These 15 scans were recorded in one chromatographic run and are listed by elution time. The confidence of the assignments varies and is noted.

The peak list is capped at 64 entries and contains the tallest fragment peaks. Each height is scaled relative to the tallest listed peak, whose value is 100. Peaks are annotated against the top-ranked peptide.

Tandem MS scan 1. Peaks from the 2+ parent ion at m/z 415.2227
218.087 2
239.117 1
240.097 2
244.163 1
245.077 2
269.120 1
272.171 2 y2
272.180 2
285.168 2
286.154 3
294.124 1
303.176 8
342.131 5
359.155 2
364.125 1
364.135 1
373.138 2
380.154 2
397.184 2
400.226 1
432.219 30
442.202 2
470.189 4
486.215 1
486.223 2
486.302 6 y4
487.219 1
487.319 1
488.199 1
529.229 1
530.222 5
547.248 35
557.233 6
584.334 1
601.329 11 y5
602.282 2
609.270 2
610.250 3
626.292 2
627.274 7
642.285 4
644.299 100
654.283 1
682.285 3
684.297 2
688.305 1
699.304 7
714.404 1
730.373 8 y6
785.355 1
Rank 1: VEDTIPR
Posterior probability: 75%
Competing matches: nothing close
Observed mass: 828.431 Da

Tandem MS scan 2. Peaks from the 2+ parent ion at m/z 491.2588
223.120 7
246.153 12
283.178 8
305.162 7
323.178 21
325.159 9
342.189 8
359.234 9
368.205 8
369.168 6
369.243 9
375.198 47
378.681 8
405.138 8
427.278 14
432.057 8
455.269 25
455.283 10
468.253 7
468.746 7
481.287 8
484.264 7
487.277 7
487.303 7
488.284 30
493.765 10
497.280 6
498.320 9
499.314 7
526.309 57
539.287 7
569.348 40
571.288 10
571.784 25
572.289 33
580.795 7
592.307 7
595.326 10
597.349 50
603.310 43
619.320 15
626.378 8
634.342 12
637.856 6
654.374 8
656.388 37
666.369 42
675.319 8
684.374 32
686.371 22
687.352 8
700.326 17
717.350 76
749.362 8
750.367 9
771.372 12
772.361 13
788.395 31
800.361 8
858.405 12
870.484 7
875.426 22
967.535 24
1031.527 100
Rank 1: no peptide assigned
Observed mass: 980.503 Da

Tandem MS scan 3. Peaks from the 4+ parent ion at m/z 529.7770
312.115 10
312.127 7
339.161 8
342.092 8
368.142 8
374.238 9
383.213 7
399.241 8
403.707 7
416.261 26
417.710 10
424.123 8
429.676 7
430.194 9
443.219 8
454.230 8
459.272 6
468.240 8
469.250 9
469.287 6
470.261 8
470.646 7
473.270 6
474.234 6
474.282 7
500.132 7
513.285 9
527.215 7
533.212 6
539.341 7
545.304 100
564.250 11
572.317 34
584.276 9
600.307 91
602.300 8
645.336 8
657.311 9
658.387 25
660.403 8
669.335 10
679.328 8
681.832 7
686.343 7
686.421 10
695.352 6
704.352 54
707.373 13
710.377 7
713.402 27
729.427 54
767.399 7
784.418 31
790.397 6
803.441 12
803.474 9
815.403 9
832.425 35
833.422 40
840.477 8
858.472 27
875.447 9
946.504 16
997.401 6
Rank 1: unknown
Observed mass: 2115.079 Da
A peptide near this m/z would explain some peaks: EAEAIEAAVR/2 at m/z 529.78, with y4 416.261, y5 545.304, y6 658.387, y7 729.427, y8 858.472

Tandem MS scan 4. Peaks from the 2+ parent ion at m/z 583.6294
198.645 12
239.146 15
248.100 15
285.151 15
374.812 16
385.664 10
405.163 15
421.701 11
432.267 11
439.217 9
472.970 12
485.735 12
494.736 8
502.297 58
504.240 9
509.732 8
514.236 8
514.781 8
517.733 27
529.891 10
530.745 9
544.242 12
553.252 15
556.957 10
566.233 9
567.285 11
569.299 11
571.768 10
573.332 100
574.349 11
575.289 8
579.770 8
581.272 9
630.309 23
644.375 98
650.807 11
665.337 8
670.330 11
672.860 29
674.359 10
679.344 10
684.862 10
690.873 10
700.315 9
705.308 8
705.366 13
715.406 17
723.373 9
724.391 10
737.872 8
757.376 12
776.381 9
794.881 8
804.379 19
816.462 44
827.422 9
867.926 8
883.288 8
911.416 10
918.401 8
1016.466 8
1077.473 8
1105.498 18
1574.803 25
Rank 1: unknown
Observed mass: 1165.244 Da

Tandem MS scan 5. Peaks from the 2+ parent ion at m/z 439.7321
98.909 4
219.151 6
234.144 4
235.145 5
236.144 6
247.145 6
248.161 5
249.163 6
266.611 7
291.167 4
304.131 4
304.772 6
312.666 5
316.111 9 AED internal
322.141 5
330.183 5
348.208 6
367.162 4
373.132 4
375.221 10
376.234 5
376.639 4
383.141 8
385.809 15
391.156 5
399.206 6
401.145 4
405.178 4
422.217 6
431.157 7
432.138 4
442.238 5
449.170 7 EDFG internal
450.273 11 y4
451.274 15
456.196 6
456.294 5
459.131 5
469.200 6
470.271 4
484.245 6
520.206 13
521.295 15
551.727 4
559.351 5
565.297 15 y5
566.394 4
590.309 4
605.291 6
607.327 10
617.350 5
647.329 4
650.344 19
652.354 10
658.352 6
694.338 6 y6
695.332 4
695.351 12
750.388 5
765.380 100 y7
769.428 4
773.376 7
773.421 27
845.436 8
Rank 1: IAEDFGVK
Posterior probability: 60%
Competing matches: nothing close
Observed mass: 877.450 Da

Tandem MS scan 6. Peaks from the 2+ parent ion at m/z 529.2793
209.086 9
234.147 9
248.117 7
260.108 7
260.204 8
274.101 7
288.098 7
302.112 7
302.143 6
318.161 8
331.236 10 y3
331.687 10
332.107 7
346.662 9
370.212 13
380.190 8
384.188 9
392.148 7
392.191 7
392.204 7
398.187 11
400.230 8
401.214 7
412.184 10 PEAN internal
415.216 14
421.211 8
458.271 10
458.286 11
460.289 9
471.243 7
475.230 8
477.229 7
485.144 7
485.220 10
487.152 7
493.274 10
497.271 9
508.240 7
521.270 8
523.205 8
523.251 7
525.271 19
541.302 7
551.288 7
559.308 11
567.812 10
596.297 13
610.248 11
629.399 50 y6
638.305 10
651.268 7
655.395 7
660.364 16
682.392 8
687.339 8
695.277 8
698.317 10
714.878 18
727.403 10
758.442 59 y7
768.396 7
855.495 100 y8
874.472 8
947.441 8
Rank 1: SDPEANLALK
Posterior probability: 75%
Competing matches: nothing close
Observed mass: 1056.544 Da

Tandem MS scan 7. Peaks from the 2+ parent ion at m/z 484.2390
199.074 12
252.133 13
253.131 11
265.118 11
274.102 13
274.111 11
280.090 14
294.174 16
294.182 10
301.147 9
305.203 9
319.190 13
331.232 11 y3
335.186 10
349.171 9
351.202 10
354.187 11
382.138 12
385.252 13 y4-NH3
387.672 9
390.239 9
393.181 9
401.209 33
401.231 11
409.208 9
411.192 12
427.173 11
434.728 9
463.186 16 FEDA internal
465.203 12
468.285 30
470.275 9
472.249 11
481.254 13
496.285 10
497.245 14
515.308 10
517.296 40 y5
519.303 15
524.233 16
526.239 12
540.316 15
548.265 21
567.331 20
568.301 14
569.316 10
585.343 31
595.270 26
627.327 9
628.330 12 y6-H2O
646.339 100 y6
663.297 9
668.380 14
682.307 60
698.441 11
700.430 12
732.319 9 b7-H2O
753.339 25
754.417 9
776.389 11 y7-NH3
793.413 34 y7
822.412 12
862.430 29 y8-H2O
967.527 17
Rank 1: SSFEDALAK
Posterior probability: 85%
Competing matches: nothing close
Elemental formula: C42H66N10O16
Error: -2.5 ppm
Backbone bonds with an ion: 4 of 8
Taxon: Schizosaccharomyces pombe
Observed mass: 966.463 Da
Order taken from the database: D5-A6, L7-K9

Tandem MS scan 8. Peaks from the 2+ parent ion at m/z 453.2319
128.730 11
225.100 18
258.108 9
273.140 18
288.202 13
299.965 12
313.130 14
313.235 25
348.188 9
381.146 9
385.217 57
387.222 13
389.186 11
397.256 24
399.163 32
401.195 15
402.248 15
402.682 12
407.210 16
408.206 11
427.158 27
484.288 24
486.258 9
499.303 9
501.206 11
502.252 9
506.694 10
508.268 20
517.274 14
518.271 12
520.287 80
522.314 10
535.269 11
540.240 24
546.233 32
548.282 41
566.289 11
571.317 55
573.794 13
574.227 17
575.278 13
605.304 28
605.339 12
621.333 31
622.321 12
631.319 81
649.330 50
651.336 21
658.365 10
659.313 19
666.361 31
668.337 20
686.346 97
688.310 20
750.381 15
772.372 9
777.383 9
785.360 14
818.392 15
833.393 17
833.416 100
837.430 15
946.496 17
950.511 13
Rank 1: none found
Observed mass: 904.449 Da

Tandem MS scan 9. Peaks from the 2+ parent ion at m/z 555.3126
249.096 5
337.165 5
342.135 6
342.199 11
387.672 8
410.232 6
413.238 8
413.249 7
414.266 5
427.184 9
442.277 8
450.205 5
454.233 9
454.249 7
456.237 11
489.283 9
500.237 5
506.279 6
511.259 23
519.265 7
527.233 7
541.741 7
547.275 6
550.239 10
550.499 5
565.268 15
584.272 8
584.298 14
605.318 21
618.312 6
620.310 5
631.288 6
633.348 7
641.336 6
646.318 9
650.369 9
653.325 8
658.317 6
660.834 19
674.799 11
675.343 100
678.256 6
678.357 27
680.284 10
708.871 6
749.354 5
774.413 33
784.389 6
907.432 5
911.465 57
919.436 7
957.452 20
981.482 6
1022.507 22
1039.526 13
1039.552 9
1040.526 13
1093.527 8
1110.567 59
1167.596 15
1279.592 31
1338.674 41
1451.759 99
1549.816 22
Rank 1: no reliable match
Observed mass: 1108.611 Da

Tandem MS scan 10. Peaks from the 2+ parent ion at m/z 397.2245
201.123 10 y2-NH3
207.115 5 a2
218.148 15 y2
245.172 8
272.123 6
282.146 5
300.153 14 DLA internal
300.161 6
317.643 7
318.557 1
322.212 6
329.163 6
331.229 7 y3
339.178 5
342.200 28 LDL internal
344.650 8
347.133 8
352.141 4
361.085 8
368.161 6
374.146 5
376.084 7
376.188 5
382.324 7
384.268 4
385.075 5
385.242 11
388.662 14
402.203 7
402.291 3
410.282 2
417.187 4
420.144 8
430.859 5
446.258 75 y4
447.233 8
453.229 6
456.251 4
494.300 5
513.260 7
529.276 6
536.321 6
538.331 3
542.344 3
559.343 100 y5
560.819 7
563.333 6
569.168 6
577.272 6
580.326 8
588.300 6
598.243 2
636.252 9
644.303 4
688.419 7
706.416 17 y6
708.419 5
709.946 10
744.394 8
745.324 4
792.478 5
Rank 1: SFLDLAK
Posterior probability: 90%
Competing matches: nothing close
Elemental formula: C37H60N8O11
Error: -4.7 ppm
Backbone bonds with an ion: 5 of 6
Taxon: Schizosaccharomyces pombe
Observed mass: 792.434 Da
Order taken from the database: A6-K7

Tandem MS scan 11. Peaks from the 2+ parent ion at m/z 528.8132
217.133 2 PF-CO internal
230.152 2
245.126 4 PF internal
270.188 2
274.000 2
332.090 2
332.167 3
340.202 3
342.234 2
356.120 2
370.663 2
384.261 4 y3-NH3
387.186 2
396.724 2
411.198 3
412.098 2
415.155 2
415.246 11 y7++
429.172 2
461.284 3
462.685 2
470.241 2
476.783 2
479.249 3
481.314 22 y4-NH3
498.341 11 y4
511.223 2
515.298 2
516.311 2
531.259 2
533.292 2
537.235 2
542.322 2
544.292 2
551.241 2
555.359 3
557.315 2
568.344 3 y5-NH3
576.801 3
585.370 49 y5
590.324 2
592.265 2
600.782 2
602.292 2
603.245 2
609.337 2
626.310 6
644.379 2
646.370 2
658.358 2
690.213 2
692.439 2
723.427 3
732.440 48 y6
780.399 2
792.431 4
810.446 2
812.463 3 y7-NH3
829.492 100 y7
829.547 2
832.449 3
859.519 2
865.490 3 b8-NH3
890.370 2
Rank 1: NLPFSPILR
Posterior probability: 90%
Competing matches: nothing close
Elemental formula: C50H81N13O12
Error: -0.9 ppm
Backbone bonds with an ion: 4 of 8
Taxon: Schizosaccharomyces pombe
Observed mass: 1055.612 Da
Order taken from the database: N1-L2, P6-R9

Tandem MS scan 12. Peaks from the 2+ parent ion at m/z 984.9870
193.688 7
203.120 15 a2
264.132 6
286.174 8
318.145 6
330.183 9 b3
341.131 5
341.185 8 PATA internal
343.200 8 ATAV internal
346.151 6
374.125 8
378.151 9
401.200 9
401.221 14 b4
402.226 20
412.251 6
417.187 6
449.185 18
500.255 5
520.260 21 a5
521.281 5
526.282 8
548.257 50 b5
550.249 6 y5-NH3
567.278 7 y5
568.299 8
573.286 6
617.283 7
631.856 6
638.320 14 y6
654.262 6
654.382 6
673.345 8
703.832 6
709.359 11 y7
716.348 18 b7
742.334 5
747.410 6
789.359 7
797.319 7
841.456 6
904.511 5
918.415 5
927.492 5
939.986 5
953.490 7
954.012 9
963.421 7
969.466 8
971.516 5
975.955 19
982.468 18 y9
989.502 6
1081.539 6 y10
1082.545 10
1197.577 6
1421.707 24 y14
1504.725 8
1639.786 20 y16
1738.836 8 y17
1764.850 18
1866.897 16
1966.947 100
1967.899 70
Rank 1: MVVAM[+15.9949]PATAVSWAAYEAGK
Posterior probability: 99%
Competing matches: nothing close
Elemental formula: C88H137N21O26S2
Error: +5.6 ppm
Backbone bonds with an ion: 10 of 18
Taxon: Schizosaccharomyces pombe
Observed mass: 1967.959 Da
Order taken from the database: M1-V2, P6-A7, T8-A9, S11-W12, Y15-K19

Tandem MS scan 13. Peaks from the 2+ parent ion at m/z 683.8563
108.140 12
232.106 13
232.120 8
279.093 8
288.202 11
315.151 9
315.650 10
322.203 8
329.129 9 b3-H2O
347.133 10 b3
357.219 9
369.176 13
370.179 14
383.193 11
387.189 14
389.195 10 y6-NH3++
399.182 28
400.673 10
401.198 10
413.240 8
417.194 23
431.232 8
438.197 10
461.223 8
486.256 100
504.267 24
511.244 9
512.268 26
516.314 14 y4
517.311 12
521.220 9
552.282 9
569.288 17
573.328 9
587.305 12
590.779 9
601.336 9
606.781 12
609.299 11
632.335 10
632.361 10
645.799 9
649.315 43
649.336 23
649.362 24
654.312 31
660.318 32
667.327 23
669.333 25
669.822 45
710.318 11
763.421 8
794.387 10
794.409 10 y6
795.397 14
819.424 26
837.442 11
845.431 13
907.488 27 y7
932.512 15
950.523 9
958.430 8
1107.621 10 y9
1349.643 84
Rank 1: C[+57.0215]VSLIYDELVR
Posterior probability: 75%
Competing matches: nothing close
Observed mass: 1365.698 Da

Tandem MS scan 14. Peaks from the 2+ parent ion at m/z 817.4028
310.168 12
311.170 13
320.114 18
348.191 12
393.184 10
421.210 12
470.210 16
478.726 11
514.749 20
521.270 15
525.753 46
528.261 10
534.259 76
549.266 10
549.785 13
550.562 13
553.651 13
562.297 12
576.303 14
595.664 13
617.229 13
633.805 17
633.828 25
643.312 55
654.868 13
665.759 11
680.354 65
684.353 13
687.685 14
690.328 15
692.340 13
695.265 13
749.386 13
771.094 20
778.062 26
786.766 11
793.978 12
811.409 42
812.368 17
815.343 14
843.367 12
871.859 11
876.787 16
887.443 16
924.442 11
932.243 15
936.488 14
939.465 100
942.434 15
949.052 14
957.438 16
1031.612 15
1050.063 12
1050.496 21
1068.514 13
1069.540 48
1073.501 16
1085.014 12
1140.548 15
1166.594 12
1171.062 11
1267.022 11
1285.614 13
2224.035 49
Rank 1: no peptide assigned
Observed mass: 1632.791 Da

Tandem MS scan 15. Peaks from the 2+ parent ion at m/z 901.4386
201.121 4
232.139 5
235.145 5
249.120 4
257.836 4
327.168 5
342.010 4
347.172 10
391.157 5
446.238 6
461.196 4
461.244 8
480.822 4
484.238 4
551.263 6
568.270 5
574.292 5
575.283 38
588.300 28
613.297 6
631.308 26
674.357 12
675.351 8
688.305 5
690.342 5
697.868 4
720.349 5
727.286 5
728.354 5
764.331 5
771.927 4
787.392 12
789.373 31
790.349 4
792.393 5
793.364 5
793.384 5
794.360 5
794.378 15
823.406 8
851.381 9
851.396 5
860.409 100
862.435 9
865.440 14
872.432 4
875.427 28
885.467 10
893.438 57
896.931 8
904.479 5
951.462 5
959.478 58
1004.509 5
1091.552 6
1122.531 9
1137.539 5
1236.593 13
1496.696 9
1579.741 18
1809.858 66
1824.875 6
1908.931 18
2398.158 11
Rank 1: no reliable match
Observed mass: 1800.863 Da

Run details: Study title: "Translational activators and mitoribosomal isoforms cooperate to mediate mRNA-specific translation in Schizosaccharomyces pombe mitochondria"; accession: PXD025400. Derived from Schizosaccharomyces pombe 927. Anti-cMyc immunoprecipitation from mitochondria (Mg2+), short SDS-PAGE migration, Coomassie staining, in-gel trypsin digestion; nanoElute C18 Aurora column 100 min gradient, timsTOF Pro PASEF DDA, m/z 100-1700. Experimental condition: material: mitochondria; extract: anti-cMyc immunoprecipitate. Enzymatic digestion was performed using trypsin. The instrument in this experiment was timsTOF Pro.